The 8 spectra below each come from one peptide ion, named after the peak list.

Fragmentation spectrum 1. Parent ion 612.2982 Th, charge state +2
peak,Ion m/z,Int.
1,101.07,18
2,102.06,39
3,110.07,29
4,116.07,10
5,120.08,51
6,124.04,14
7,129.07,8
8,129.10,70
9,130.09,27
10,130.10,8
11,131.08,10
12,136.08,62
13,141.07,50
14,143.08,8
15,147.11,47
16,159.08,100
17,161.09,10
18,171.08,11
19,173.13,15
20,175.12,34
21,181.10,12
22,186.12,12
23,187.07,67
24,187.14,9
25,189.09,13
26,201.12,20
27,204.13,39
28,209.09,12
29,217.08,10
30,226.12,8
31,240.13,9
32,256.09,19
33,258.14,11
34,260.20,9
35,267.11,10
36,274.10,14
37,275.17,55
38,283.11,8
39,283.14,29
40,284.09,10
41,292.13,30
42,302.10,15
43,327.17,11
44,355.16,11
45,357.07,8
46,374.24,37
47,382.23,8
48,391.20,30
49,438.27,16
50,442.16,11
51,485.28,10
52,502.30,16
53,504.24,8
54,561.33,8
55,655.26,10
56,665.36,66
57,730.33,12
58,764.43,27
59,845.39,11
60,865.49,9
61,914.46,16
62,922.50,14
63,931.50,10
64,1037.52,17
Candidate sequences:
1. GEDGTVYQVAGK, 99%
Ions assigned: [(147.11, "y1"), (204.13, "y2"), (275.17, "y3"), (374.24, "y4"), (502.30, "y5"), (665.36, "y6"), (764.43, "y7"), (865.49, "y8"), (922.50, "y9"), (1037.52, "y10"), (187.07, "b2"), (302.10, "b3"), (129.10, "y1-H2O"), (130.09, "y1-NH3"), (186.12, "y2-H2O"), (258.14, "y3-NH3"), (485.28, "y5-NH3"), (284.09, "b3-H2O"), (442.16, "b5-H2O"), (159.08, "a2"), (274.10, "a3"), (129.07, "internal-AG"), (173.13, "internal-TV-CO"), (201.12, "internal-TV"), (292.13, "internal-YQ"), (391.20, "internal-VYQ"), (101.07, "imm Q"), (102.06, "imm E"), (136.08, "imm Y")]

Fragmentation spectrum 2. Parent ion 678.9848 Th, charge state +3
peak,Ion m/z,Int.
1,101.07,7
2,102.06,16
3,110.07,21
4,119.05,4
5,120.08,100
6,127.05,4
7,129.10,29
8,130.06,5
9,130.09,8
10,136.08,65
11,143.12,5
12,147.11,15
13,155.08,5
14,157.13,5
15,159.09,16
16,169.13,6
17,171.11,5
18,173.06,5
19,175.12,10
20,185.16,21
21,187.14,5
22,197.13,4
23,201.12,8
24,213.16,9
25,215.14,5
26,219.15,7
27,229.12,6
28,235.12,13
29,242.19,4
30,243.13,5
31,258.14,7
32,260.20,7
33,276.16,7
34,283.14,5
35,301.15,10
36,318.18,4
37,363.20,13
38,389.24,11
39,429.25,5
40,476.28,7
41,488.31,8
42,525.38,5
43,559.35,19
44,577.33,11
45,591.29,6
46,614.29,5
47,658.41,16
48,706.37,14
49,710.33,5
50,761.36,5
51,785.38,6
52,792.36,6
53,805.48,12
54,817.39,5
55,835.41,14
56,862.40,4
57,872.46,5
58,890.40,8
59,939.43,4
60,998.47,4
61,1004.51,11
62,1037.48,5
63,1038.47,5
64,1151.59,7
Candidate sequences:
1. YLHEAFEFYEETLSTR, 99%
Ions assigned: [(175.12, "y1"), (363.20, "y3"), (476.28, "y4"), (577.33, "y5"), (706.37, "y6"), (835.41, "y7"), (998.47, "y8"), (614.29, "b5"), (761.36, "b6"), (890.40, "b7"), (1037.48, "b8"), (862.40, "a7"), (187.14, "internal-TL-CO"), (197.13, "internal-TL-H2O"), (201.12, "internal-LS"), (215.14, "internal-TL"), (102.06, "imm E"), (110.07, "imm H"), (120.08, "imm F"), (136.08, "imm Y"), (1038.47, "b8 13C")]

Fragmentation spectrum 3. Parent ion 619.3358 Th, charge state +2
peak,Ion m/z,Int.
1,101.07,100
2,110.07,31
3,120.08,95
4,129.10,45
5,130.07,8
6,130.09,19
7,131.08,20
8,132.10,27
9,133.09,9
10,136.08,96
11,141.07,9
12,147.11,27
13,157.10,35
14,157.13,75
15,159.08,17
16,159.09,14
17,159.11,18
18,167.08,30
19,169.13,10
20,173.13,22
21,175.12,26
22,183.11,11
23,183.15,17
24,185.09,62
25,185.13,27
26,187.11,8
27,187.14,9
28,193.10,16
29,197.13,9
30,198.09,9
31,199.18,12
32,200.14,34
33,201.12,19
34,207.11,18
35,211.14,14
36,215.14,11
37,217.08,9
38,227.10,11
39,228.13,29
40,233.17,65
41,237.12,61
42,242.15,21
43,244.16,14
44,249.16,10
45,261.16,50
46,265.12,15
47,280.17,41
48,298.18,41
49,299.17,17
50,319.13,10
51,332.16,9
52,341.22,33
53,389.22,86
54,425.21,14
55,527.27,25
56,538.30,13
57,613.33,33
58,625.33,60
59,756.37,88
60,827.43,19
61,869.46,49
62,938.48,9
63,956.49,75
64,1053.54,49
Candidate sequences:
1. ALPSIMSIYSR, 99%
Ions assigned: [(175.12, "y1"), (425.21, "y3"), (538.30, "y4"), (625.33, "y5"), (756.37, "y6"), (869.46, "y7"), (956.49, "y8"), (1053.54, "y9"), (527.27, "y9++"), (185.13, "b2"), (938.48, "y8-H2O"), (157.13, "a2"), (280.17, "internal-LPS-H2O"), (298.18, "internal-LPS"), (332.16, "internal-SIM"), (136.08, "imm Y")]

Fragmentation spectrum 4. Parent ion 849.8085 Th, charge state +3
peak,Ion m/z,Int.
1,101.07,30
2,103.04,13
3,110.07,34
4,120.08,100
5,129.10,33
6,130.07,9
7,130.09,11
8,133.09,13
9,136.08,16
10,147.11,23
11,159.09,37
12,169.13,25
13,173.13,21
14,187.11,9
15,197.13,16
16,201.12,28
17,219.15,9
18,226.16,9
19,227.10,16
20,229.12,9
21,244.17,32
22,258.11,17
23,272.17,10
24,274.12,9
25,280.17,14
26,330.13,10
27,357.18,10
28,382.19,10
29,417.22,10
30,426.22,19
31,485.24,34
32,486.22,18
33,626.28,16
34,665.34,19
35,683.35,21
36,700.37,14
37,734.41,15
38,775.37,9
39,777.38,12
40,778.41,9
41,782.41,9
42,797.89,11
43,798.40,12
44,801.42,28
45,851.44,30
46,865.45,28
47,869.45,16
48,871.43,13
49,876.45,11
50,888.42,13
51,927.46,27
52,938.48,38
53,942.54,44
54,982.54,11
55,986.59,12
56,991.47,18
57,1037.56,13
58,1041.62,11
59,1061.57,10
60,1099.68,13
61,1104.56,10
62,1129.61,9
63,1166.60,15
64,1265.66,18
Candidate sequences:
1. KYETVIMPVFGIQVPFHISTIK, 90%
Ions assigned: [(147.11, "y1"), (942.54, "y8"), (1041.62, "y9"), (734.41, "b6"), (865.45, "b7"), (1061.57, "b9"), (1265.66, "b11"), (129.10, "y1-H2O"), (130.09, "y1-NH3"), (382.19, "internal-PFH"), (683.35, "internal-PFHIST"), (101.07, "imm Q"), (110.07, "imm H"), (120.08, "imm F"), (136.08, "imm Y")]

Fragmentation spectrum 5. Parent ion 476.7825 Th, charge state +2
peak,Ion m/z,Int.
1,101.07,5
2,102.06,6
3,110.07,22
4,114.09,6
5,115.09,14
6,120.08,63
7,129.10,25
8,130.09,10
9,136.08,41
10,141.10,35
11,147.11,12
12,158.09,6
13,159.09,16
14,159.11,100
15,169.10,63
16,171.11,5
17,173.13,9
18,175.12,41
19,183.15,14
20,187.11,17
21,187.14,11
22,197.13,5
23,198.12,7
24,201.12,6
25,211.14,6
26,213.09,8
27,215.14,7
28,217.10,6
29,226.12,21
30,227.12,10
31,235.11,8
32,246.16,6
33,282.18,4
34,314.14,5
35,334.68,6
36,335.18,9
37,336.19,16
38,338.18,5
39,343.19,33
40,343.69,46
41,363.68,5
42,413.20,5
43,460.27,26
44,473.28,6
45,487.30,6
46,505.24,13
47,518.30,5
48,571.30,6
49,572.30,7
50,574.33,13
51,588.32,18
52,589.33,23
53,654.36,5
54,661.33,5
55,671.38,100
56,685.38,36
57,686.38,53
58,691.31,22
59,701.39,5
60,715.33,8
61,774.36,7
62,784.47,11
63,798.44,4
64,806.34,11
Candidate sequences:
1. APIPTLNAR, 99%
Ions assigned: [(175.12, "y1"), (246.16, "y2"), (473.28, "y4"), (574.33, "y5"), (671.38, "y6"), (336.19, "y6++"), (784.47, "y7"), (169.10, "b2"), (282.18, "b3"), (158.09, "y1-NH3"), (654.36, "y6-NH3"), (141.10, "a2")]

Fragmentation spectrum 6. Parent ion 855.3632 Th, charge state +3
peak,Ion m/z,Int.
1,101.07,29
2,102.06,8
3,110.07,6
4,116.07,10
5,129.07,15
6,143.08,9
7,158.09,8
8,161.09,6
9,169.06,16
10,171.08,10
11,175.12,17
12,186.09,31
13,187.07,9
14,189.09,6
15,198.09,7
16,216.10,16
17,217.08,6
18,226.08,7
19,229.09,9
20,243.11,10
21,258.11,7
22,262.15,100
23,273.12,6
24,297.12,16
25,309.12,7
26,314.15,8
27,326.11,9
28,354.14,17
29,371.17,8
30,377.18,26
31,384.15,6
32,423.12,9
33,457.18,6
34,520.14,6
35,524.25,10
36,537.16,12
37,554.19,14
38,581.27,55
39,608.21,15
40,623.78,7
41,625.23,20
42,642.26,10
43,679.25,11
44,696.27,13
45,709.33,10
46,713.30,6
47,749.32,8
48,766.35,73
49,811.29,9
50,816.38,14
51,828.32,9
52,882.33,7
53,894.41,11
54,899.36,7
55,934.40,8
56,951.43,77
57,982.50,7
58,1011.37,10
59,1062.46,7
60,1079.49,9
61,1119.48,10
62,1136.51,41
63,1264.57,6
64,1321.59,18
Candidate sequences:
1. GGGGNNNAADAESQGQGQGQGQGFDSR, 99%
Ions assigned: [(175.12, "y1"), (262.15, "y2"), (377.18, "y3"), (524.25, "y4"), (581.27, "y5"), (709.33, "y6"), (766.35, "y7"), (894.41, "y8"), (951.43, "y9"), (1079.49, "y10"), (1136.51, "y11"), (1264.57, "y12"), (1321.59, "y13"), (229.09, "b4"), (457.18, "b6"), (642.26, "b8"), (713.30, "b9"), (828.32, "b10"), (899.36, "b11"), (158.09, "y1-NH3"), (749.32, "y7-NH3"), (934.40, "y9-NH3"), (1062.46, "y10-NH3"), (1119.48, "y11-NH3"), (623.78, "y12-H2O++"), (326.11, "b5-NH3"), (554.19, "b7-NH3"), (625.23, "b8-NH3"), (696.27, "b9-NH3"), (811.29, "b10-NH3"), (882.33, "b11-NH3"), (1011.37, "b12-NH3"), (143.08, "internal-AA"), (186.09, "internal-NA"), (187.07, "internal-AD"), (189.09, "internal-ES-CO"), (198.09, "internal-SQ-H2O"), (216.10, "internal-SQ"), (217.08, "internal-ES"), (243.11, "internal-GQG"), (258.11, "internal-AAD"), (273.12, "internal-SQG"), (314.15, "internal-QGQ"), (371.17, "internal-NNAA"), (101.07, "imm Q"), (102.06, "imm E")]

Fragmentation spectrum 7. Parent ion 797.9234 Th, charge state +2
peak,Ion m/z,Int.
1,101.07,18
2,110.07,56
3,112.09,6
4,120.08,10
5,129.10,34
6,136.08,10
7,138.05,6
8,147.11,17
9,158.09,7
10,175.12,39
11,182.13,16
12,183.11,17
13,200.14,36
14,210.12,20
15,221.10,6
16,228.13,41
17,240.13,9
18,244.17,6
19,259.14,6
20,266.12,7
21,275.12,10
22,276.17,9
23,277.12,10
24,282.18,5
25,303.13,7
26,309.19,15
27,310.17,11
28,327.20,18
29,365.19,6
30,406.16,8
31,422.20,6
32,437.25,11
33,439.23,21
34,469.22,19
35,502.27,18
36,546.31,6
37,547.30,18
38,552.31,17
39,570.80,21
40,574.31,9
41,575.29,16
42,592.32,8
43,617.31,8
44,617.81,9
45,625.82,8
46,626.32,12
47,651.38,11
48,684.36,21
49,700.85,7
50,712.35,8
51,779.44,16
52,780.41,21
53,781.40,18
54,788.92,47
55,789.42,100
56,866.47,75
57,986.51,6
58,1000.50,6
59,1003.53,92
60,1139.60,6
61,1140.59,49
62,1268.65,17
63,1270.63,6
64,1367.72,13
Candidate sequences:
1. QVVQHHSQVIYTR, 99%
Ions assigned: [(175.12, "y1"), (276.17, "y2"), (439.23, "y3"), (552.31, "y4"), (651.38, "y5"), (779.44, "y6"), (866.47, "y7"), (1003.53, "y8"), (502.27, "y8++"), (1140.59, "y9"), (570.80, "y9++"), (1268.65, "y10"), (1367.72, "y11"), (684.36, "y11++"), (228.13, "b2"), (327.20, "b3"), (592.32, "b5"), (365.19, "b6++"), (158.09, "y1-NH3"), (259.14, "y2-NH3"), (422.20, "y3-NH3"), (986.51, "y8-NH3"), (625.82, "y10-H2O++"), (626.32, "y10-NH3++"), (210.12, "b2-H2O"), (309.19, "b3-H2O"), (310.17, "b3-NH3"), (437.25, "b4-H2O"), (574.31, "b5-H2O"), (575.29, "b5-NH3"), (712.35, "b6-NH3"), (1139.60, "b10-NH3"), (101.07, "a1"), (200.14, "a2"), (788.92, "parent-H2O++"), (789.42, "parent-NH3++"), (266.12, "internal-QH"), (275.12, "internal-HH"), (110.07, "imm H"), (112.09, "imm R-NH3"), (136.08, "imm Y")]

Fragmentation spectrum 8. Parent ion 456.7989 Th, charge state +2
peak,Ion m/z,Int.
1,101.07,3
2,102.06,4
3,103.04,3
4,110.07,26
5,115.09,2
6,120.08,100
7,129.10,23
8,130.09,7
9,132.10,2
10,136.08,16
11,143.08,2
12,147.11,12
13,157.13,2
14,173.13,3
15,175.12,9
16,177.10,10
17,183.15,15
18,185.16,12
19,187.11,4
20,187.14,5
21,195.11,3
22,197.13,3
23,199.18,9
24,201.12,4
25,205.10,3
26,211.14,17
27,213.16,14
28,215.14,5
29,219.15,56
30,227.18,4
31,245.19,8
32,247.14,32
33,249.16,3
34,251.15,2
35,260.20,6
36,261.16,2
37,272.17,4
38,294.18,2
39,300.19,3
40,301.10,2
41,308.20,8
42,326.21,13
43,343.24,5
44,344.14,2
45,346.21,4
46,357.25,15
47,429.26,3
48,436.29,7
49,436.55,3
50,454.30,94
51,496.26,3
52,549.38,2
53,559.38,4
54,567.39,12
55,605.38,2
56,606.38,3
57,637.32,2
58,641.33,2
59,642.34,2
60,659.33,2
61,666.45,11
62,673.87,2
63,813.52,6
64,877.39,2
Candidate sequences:
1. VFVLPPLK, 99%
Ions assigned: [(147.11, "y1"), (260.20, "y2"), (357.25, "y3"), (454.30, "y4"), (567.39, "y5"), (666.45, "y6"), (813.52, "y7"), (247.14, "b2"), (346.21, "b3"), (129.10, "y1-H2O"), (130.09, "y1-NH3"), (436.29, "y4-H2O"), (219.15, "a2"), (183.15, "internal-LP-CO"), (185.16, "internal-VL-CO"), (195.11, "internal-PP"), (211.14, "internal-LP"), (213.16, "internal-VL"), (308.20, "internal-LPP"), (120.08, "imm F")]

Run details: Sample source (organism): Drosophila melanogaster. Protein digestion was performed with trypsin. Instrument and fragmentation method: Q Exactive, HCD.